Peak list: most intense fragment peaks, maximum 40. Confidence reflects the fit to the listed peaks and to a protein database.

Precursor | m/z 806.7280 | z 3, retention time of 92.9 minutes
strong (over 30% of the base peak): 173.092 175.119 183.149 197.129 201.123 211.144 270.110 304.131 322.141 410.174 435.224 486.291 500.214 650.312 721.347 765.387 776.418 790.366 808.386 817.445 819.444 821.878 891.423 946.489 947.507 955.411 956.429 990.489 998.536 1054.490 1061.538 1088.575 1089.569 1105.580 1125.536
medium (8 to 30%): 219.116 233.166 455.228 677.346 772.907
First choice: YSALIEVPDGFTAVM[Oxidation]SASTWEK
Est. probability: 90%
Competing matches: none
Mods: oxidation on M15
Elemental formula: C109H164N24O36S
Calculated mass: 2417.1461 Da
Error: +6.6 ppm
Bond coverage: 10 of 21
From protein: Aminopeptidase B (RNPEP, Q9H4A4)
Position in protein: 191-212
Neutral mass: 2417.162 Da
Identified fragments: internal-PDG 270.110; b3-H2O 304.131; b3 322.141; b4 435.224; y5 650.312; b6 677.346; y6 721.347; b7 776.418; y7-H2O 790.366; y7 808.386; y15²⁺ 821.878; y8-CH4SO 891.423; y8 955.411; y9-CH4SO 990.489; y9 1054.490; y10 1125.536

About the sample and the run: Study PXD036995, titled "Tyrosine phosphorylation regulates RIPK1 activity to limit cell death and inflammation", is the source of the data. Sample species: Homo sapiens. The sample: strain: HEK293T; material: cells; genotype: overexpression of Flag-tagged human RIPK1; treatment: anti-Flag pull-down of Flag-RIPK1; extract: anti-Flag immunoprecipitate, in-gel tryptic digest. Proteins were subjected to digestion with trypsin. Precursors were fragmented using HCD; instrument: Orbitrap Fusion.